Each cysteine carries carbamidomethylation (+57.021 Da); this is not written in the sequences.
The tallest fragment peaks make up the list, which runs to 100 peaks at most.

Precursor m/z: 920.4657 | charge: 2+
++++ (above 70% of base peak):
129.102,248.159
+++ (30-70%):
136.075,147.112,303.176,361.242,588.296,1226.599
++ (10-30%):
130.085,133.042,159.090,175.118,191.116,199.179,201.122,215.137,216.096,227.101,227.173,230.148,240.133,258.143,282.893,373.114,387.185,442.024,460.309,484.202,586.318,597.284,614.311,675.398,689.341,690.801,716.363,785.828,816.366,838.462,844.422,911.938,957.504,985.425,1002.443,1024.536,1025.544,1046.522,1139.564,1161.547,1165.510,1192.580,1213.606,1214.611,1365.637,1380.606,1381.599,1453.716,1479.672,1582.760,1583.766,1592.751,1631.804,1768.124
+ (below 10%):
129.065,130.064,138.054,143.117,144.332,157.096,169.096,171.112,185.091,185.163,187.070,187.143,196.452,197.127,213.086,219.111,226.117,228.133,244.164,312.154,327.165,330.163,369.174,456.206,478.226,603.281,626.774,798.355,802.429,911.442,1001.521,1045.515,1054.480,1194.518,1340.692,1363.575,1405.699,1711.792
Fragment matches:
147.112,y1 +K
248.159,y2 +T
361.242,y3 +I
460.309,y4 +V
675.398,y6 +SQ
838.462,y7 +Y
1024.536,y8 +W
1139.564,y9 +D
1226.599,y10 +S
1453.716,y12 +NL
1582.760,y13 +E
1711.792,y14 +E
258.143,b2 +KE
387.185,b3 +E
614.311,b5 +NL
816.366,b7 +SD
1002.443,b8 +W
1165.510,b9 +Y
626.774,b10(2+) +S
1380.606,b11 +Q
690.801,b11(2+)
1479.672,b12 +V
1592.751,b13 +I
129.102,y1-H2O
130.085,y1-NH3
240.133,b2-H2O
369.174,b3-H2O
484.202,b4-NH3
597.284,b5-NH3
798.355,b7-H2O
985.425,b8-NH3
1363.575,b11-NH3
230.148,a2
586.318,a5
911.442,p-H2O(2+)
911.938,p-NH3(2+)
187.143,int(IT-CO)
197.127,int(IT-H2O)
201.122,int(LS)
215.137,int(IT)
216.096,int(SQ)
228.133,int(NL)
478.226,int(YSQV)
136.075,imm(Y)
159.090,imm(W)
1381.599,b11+i
1583.766,y13+i
Possible identities:
* KEENLSDWYSQVITK [good]
Modified residues: none; Chemical formula: C82H126N20O28; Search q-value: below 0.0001; Source protein: Bifunctional glutamate/proline--tRNA ligase (EPRS1, A0A671YUF6); Protein's organism: Sparus aurata; Observed mass: 1838.917 Da

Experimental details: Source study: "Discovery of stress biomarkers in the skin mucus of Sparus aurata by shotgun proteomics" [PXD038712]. The sample was prepared from Sparus aurata. Cleaved with trypsin. Acquisition instrument: Q Exactive.